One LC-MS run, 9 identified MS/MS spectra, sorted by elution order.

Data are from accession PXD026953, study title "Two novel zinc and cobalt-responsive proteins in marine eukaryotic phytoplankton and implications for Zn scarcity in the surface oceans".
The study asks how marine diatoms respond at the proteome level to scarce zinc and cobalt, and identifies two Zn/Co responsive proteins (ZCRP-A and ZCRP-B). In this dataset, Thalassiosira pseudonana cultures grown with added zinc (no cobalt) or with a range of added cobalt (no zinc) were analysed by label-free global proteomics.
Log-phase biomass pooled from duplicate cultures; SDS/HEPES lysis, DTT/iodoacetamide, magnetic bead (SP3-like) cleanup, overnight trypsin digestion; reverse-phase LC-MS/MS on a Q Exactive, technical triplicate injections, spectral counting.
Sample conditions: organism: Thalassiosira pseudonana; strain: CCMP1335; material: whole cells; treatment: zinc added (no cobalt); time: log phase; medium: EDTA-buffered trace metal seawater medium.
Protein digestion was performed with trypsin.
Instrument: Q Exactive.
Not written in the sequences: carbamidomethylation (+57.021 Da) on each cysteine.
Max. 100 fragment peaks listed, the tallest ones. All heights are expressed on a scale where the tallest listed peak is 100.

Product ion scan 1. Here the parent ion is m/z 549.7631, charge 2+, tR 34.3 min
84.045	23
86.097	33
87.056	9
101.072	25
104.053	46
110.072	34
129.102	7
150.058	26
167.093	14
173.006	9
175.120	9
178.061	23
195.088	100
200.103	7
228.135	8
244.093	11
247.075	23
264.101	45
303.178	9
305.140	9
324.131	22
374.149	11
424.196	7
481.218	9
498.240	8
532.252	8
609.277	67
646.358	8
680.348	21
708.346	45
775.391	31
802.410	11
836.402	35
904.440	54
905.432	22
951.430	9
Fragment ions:
| m/z | ion |
|---|---|
| 175.120 | y1 |
| 303.178 | y3 |
| 646.358 | y6 |
| 775.391 | y7 |
| 904.440 | y8 |
| 195.088 | b2 |
| 324.131 | b3 |
| 167.093 | a2 |
| 84.045 | imm(E-H2O) |
| 86.097 | imm(L/I) |
| 110.072 | imm(H) |
Ranked matches:
1) GHEETIEAGR, firm
Explained intensity: 40%
From protein: Phosphoglycerate mutase (PGAM2, B8BZ70)
Observed mass: 1097.512 Da
Order not shown by the fragments: G1-H2, T5-E7, A8-G9

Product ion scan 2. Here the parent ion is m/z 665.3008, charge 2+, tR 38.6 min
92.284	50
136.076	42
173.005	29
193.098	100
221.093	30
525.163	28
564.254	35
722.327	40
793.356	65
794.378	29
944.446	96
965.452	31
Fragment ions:
| m/z | ion |
|---|---|
| 564.254 | y6 |
| 722.327 | y8 |
| 793.356 | y9 |
| 965.452 | y11 |
| 221.093 | b2 |
| 193.098 | a2 |
| 136.076 | imm(Y) |
Ranked matches:
1) GYGSTAASASSDAGK, good
Explained intensity: 60%
From protein: Adenylate kinase (THAPSDRAFT_9511, B8CBJ0)
Observed mass: 1328.587 Da
Order not shown by the fragments: G1-Y2, G3-S4, T5-A6, S8-A9, S10-K15

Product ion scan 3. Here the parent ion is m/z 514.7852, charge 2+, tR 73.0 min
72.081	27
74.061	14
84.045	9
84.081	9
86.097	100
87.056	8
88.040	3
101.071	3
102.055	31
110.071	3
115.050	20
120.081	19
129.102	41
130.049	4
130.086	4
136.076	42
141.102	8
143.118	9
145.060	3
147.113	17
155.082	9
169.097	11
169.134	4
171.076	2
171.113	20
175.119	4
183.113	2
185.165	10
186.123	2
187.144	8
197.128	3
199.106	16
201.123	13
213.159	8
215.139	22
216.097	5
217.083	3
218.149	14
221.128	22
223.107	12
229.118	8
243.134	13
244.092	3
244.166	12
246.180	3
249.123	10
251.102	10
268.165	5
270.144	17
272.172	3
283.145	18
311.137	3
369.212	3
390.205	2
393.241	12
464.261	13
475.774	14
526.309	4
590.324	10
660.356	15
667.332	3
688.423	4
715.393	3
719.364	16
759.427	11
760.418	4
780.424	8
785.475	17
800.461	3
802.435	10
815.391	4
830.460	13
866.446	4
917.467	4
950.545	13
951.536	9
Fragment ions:
| m/z | ion |
|---|---|
| 147.113 | y1 |
| 218.149 | y2 |
| 660.356 | y6 |
| 759.427 | y7 |
| 830.460 | y8 |
| 464.261 | y9++ |
| 199.106 | b2 |
| 270.144 | b3 |
| 369.212 | b4 |
| 129.102 | y1-H2O |
| 130.086 | y1-NH3 |
| 201.123 | y2-NH3 |
| 74.061 | a1 |
| 171.113 | a2 |
| 268.165 | int PAV |
| 72.081 | imm(V) |
| 84.045 | imm(E-H2O) |
| 84.081 | imm(K-NH3) |
| 86.097 | imm(L/I) |
| 102.055 | imm(E) |
Ranked matches:
1) TPAVAELEAK, firm
Explained intensity: 45%
Observed mass: 1027.556 Da
Order not shown by the fragments: A5-E8

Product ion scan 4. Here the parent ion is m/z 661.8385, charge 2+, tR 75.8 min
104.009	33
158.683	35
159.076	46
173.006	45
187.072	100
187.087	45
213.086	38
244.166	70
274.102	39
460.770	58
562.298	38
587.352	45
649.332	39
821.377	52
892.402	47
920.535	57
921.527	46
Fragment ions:
| m/z | ion |
|---|---|
| 587.352 | y5 |
| 920.535 | y8 |
| 460.770 | y8++ |
| 187.072 | b2 |
| 274.102 | b3 |
| 159.076 | a2 |
| 562.298 | int PHVVE |
Ranked matches:
1) DASEPHVVEAIR, good
Explained intensity: 46%
From protein: RL10, ribosomal protein 10 60S large ribosomal subunit (RL10, B8C3Y3)
Observed mass: 1321.662 Da
Order not shown by the fragments: D1-A2, P5-V7, V8-R12

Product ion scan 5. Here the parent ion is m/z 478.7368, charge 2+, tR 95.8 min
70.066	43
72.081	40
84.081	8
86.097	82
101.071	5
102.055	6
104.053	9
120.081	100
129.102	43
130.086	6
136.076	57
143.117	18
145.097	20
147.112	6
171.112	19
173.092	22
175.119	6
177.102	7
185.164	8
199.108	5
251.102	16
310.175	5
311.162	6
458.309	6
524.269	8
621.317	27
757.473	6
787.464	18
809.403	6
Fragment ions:
| m/z | ion |
|---|---|
| 175.119 | y1 |
| 524.269 | y4 |
| 621.317 | y5 |
| 311.162 | y5++ |
| 173.092 | b2 |
| 145.097 | a2 |
| 70.066 | imm(P) |
| 104.053 | imm(M) |
| 120.081 | imm(F) |
| 136.076 | imm(Y) |
Ranked matches:
1) TAYPFMAR, good
Explained intensity: 49%
From protein: assimilatory sulfite reductase (ferredoxin) (THAPSDRAFT_270365, B8BZI8)
Observed mass: 955.459 Da
Order not shown by the fragments: T1-A2, F5-A7

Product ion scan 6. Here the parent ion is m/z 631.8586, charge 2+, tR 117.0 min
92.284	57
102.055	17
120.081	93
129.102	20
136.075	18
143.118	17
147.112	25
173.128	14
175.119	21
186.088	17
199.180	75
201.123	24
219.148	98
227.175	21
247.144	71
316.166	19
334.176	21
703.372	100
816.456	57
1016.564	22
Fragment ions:
| m/z | ion |
|---|---|
| 175.119 | y1 |
| 703.372 | y7 |
| 816.456 | y8 |
| 1016.564 | y10 |
| 247.144 | b2 |
| 334.176 | b3 |
| 316.166 | b3-H2O |
| 219.148 | a2 |
| 173.128 | int SL-CO |
| 199.180 | int LI-CO |
| 201.123 | int SL |
| 227.175 | int LI |
| 120.081 | imm(F) |
Ranked matches:
1) FVSLIASSPSVR, good
Explained intensity: 79%
From protein: ATP synthase gamma chain, chloroplastic (THAPSDRAFT_40156, B8C0W4)
Observed mass: 1261.703 Da
Order not shown by the fragments: F1-V2, A6-V11

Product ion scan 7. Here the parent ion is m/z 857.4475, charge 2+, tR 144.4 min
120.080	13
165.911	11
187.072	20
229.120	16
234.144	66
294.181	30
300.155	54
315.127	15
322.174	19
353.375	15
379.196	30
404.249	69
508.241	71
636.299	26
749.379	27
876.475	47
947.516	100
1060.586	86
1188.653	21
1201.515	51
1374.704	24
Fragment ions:
| m/z | ion |
|---|---|
| 234.144 | y2 |
| 404.249 | y4 |
| 876.475 | y8 |
| 947.516 | y9 |
| 1060.586 | y10 |
| 1188.653 | y11 |
| 1374.704 | y13 |
| 322.174 | b3-H2O |
| 379.196 | b4-H2O |
| 508.241 | b5-H2O |
| 636.299 | b6-H2O |
| 749.379 | b7-H2O |
| 187.072 | int GE |
| 300.155 | int LGE |
| 315.127 | int GEQ |
Ranked matches:
1) EPLGEQLATEEIGISK, good
Explained intensity: 83%
From protein: assimilatory sulfite reductase (ferredoxin) (THAPSDRAFT_270365, B8BZI8)
Observed mass: 1712.880 Da
Order not shown by the fragments: E1-L3, G4-E5, T9-I12, G13-I14, S15-K16

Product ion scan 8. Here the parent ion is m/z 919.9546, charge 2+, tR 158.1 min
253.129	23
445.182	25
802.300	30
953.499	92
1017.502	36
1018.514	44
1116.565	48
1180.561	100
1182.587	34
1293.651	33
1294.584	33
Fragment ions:
| m/z | ion |
|---|---|
| 1017.502 | y9 |
| 1180.561 | y10 |
| 1293.651 | y11 |
| 1018.514 | b9 |
| 953.499 | y9-CH4SO |
| 1116.565 | y10-CH4SO |
Ranked matches:
1) MTAELIYPVAIEEGM[+15.9949]R, good
Explained intensity: 71%
Observed mass: 1837.895 Da
Order not shown by the fragments: M1-L5, P8-V9, A10-R16

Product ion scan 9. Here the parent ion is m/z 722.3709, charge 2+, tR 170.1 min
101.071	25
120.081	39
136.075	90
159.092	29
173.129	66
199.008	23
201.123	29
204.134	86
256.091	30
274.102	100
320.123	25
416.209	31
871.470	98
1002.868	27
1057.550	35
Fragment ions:
| m/z | ion |
|---|---|
| 204.134 | y2 |
| 416.209 | y4 |
| 871.470 | y7 |
| 1057.550 | y8 |
| 274.102 | b3 |
| 256.091 | b3-H2O |
| 159.092 | imm(W) |
Ranked matches:
1) DGTLWWLRPDGK, good
Explained intensity: 56%
From protein: methionine adenosyltransferase (AMS1, B8BY55)
Observed mass: 1442.727 Da
Order not shown by the fragments: D1-T3, W6-R8, P9-D10, G11-K12